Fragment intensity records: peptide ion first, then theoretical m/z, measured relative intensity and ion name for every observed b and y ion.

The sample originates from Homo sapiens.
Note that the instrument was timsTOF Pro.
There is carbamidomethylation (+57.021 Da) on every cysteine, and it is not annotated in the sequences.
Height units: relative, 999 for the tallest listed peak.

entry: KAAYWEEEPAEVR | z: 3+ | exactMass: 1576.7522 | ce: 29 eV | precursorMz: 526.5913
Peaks
m/z 620.319, relInt 999, label b5
m/z 286.164, relInt 968, label y5++
m/z 571.320, relInt 830, label y5
m/z 474.267, relInt 715, label y4
m/z 403.230, relInt 653, label y3
m/z 829.405, relInt 638, label y7
m/z 878.404, relInt 599, label b7
m/z 1007.447, relInt 546, label b8
m/z 700.362, relInt 538, label y6
m/z 588.272, relInt 515, label b10++
m/z 958.448, relInt 392, label y8
m/z 749.362, relInt 92, label b6

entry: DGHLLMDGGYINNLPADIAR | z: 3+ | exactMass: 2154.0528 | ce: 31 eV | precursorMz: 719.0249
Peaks
m/z 642.357, relInt 999, label y6
m/z 321.682, relInt 897, label y6++
m/z 1172.541, relInt 655, label b11
m/z 841.404, relInt 607, label b16++
m/z 1059.456, relInt 569, label b10
m/z 1020.520, relInt 564, label y19++
m/z 896.393, relInt 548, label b9
m/z 474.267, relInt 542, label y4
m/z 869.484, relInt 500, label y8
m/z 983.527, relInt 483, label y9
m/z 359.240, relInt 473, label y3
m/z 755.441, relInt 403, label y7
m/z 545.304, relInt 398, label y5
m/z 536.283, relInt 349, label b5
m/z 667.323, relInt 290, label b6
m/z 1400.626, relInt 258, label b13
m/z 782.350, relInt 48, label b7

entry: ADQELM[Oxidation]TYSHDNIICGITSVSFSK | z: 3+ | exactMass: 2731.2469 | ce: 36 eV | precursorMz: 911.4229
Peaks
m/z 1133.012, relInt 999, label b20++
m/z 654.264, relInt 947, label b11++
m/z 711.286, relInt 934, label b12++
m/z 755.393, relInt 830, label y7
m/z 557.257, relInt 818, label b5
m/z 767.828, relInt 818, label b13++
m/z 882.933, relInt 733, label y16++
m/z 824.370, relInt 714, label b14++
m/z 543.268, relInt 681, label y10++
m/z 599.810, relInt 681, label y11++
m/z 925.499, relInt 661, label y9
m/z 1014.988, relInt 655, label y18++
m/z 1209.569, relInt 629, label y21++
m/z 1273.599, relInt 584, label y22++
m/z 1088.506, relInt 571, label y19++
m/z 1083.478, relInt 539, label b19++
m/z 1145.048, relInt 539, label y20++
m/z 1534.648, relInt 539, label b13
m/z 968.403, relInt 513, label b8
m/z 1085.530, relInt 493, label y10
m/z 654.346, relInt 474, label y6
m/z 1421.564, relInt 396, label b12
m/z 315.130, relInt 357, label b3
m/z 444.173, relInt 305, label b4
m/z 1198.614, relInt 279, label y11
m/z 704.292, relInt 272, label b6
m/z 468.245, relInt 214, label y4
m/z 805.340, relInt 188, label b7
m/z 567.314, relInt 143, label y5

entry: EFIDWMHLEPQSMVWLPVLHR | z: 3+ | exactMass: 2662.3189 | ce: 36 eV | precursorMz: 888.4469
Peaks
m/z 312.178, relInt 999, label y2
m/z 510.311, relInt 841, label y8++
m/z 872.397, relInt 833, label b14++
m/z 1021.979, relInt 833, label b16++
m/z 757.343, relInt 716, label b12++
m/z 965.437, relInt 666, label b15++
m/z 621.383, relInt 641, label y5
m/z 1072.492, relInt 599, label b8
m/z 524.330, relInt 549, label y4
m/z 425.262, relInt 483, label y3
m/z 1019.615, relInt 341, label y8
m/z 1150.655, relInt 333, label y9
m/z 1201.535, relInt 325, label b9
m/z 920.547, relInt 308, label y7

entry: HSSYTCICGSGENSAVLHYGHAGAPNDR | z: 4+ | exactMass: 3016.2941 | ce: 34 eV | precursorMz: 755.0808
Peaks
m/z 576.241, relInt 999, label b5
m/z 505.197, relInt 917, label b8++
m/z 572.279, relInt 894, label y5
m/z 1084.980, relInt 795, label y21++
m/z 976.454, relInt 771, label y19++
m/z 736.272, relInt 742, label b6
m/z 739.368, relInt 742, label y14++
m/z 849.356, relInt 660, label b7
m/z 894.418, relInt 660, label y9
m/z 782.884, relInt 631, label y15++
m/z 597.774, relInt 590, label y11++
m/z 605.734, relInt 567, label b11++
m/z 654.316, relInt 526, label y12++
m/z 475.194, relInt 479, label b4
m/z 1057.481, relInt 473, label y10
m/z 1009.387, relInt 467, label b8
m/z 1210.462, relInt 444, label b11
m/z 1004.965, relInt 427, label y20++
m/z 839.906, relInt 409, label y16++
m/z 932.938, relInt 403, label y18++
m/z 1272.061, relInt 386, label y24++
m/z 629.300, relInt 350, label y6
m/z 1066.408, relInt 327, label b9
m/z 1307.624, relInt 286, label y12
m/z 1153.440, relInt 257, label b10
m/z 700.337, relInt 251, label y7
m/z 1194.540, relInt 181, label y11
m/z 1339.504, relInt 53, label b12

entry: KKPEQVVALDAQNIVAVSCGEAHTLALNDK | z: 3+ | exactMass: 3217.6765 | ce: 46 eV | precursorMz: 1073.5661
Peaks
m/z 902.520, relInt 999, label b17++
m/z 497.308, relInt 991, label b9++
m/z 767.933, relInt 991, label b14++
m/z 711.391, relInt 975, label b13++
m/z 708.333, relInt 934, label y13++
m/z 880.525, relInt 884, label b8
m/z 1154.602, relInt 852, label b22++
m/z 982.532, relInt 802, label y9
m/z 262.140, relInt 729, label y2
m/z 560.304, relInt 712, label y5
m/z 1422.258, relInt 696, label b27++
m/z 793.386, relInt 663, label y15++
m/z 654.370, relInt 622, label b12++
m/z 257.197, relInt 557, label b2
m/z 911.495, relInt 557, label y8
m/z 1330.197, relInt 557, label b25++
m/z 852.986, relInt 540, label b16++
m/z 1307.732, relInt 540, label b12
m/z 809.488, relInt 532, label b7
m/z 774.436, relInt 500, label y7
m/z 1273.655, relInt 426, label b24++
m/z 1168.596, relInt 369, label y11
m/z 1170.087, relInt 82, label y22++

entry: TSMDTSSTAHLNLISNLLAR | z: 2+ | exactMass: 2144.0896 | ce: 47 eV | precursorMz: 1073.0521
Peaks
m/z 673.399, relInt 999, label y6
m/z 536.202, relInt 598, label b5
m/z 786.483, relInt 462, label y7
m/z 472.324, relInt 454, label y4
m/z 1013.610, relInt 409, label y9
m/z 882.351, relInt 340, label b9
m/z 1263.753, relInt 265, label y11
m/z 1019.410, relInt 231, label b10
m/z 899.567, relInt 223, label y8
m/z 1132.494, relInt 212, label b11
m/z 1472.705, relInt 201, label b14
m/z 586.367, relInt 170, label y5
m/z 1246.537, relInt 148, label b12
m/z 1126.694, relInt 136, label y10
m/z 359.240, relInt 129, label y3
m/z 1334.790, relInt 95, label y12

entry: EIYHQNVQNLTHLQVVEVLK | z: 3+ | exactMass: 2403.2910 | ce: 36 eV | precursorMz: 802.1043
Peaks
m/z 867.499, relInt 999, label y15++
m/z 506.746, relInt 992, label b8++
m/z 1129.600, relInt 949, label b19++
m/z 359.265, relInt 849, label y3
m/z 739.363, relInt 849, label b12++
m/z 532.827, relInt 842, label y9++
m/z 884.426, relInt 799, label b7
m/z 563.767, relInt 757, label b9++
m/z 909.468, relInt 714, label b15++
m/z 959.003, relInt 714, label b16++
m/z 587.376, relInt 649, label y5
m/z 927.587, relInt 649, label y8
m/z 785.358, relInt 642, label b6
m/z 859.934, relInt 642, label b14++
m/z 931.528, relInt 628, label y16++
m/z 1340.659, relInt 614, label b11
m/z 1239.612, relInt 592, label b10
m/z 1012.485, relInt 542, label b8
m/z 260.197, relInt 535, label y2
m/z 1126.528, relInt 514, label b9
m/z 686.445, relInt 492, label y6
m/z 1023.524, relInt 492, label b17++
m/z 1000.058, relInt 400, label y17++
m/z 1064.646, relInt 400, label y9
m/z 543.256, relInt 378, label b4
m/z 1073.058, relInt 350, label b18++
m/z 671.315, relInt 300, label b5
m/z 814.503, relInt 300, label y7
m/z 795.905, relInt 157, label b13++

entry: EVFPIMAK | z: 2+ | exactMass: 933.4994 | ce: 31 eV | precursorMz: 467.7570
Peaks
m/z 559.327, relInt 999, label y5
m/z 218.150, relInt 749, label y2
m/z 349.190, relInt 726, label y3
m/z 229.118, relInt 540, label b2
m/z 462.274, relInt 468, label y4
m/z 473.239, relInt 368, label b4
m/z 706.396, relInt 350, label y6
m/z 805.464, relInt 286, label y7

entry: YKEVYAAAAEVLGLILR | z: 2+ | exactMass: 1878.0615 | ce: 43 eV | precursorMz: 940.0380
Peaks
m/z 825.414, relInt 999, label b7
m/z 1054.662, relInt 761, label y10
m/z 401.287, relInt 642, label y3
m/z 754.377, relInt 555, label b6
m/z 683.340, relInt 528, label b5
m/z 292.166, relInt 484, label b2
m/z 288.203, relInt 444, label y2
m/z 684.477, relInt 409, label y6
m/z 783.545, relInt 392, label y7
m/z 514.371, relInt 379, label y4
m/z 983.625, relInt 379, label y9
m/z 571.393, relInt 352, label y5
m/z 1365.705, relInt 334, label b13
m/z 1125.699, relInt 326, label y11
m/z 1359.799, relInt 308, label y13
m/z 421.208, relInt 286, label b3
m/z 520.277, relInt 282, label b4
m/z 896.451, relInt 277, label b8
m/z 1458.868, relInt 269, label y14
m/z 967.488, relInt 255, label b9
m/z 1096.531, relInt 242, label b10
m/z 1196.736, relInt 211, label y12
m/z 912.588, relInt 202, label y8
m/z 1308.683, relInt 189, label b12

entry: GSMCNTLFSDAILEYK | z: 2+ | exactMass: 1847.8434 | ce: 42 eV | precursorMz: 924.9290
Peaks
m/z 911.375, relInt 999, label b8
m/z 552.303, relInt 949, label y4
m/z 436.132, relInt 797, label b4
m/z 439.219, relInt 787, label y3
m/z 736.424, relInt 777, label y6
m/z 851.451, relInt 757, label y7
m/z 665.387, relInt 747, label y5
m/z 764.307, relInt 726, label b7
m/z 1299.683, relInt 626, label y11
m/z 938.483, relInt 585, label y8
m/z 1085.551, relInt 555, label y9
m/z 1184.471, relInt 454, label b11
m/z 1198.635, relInt 383, label y10
m/z 651.223, relInt 202, label b6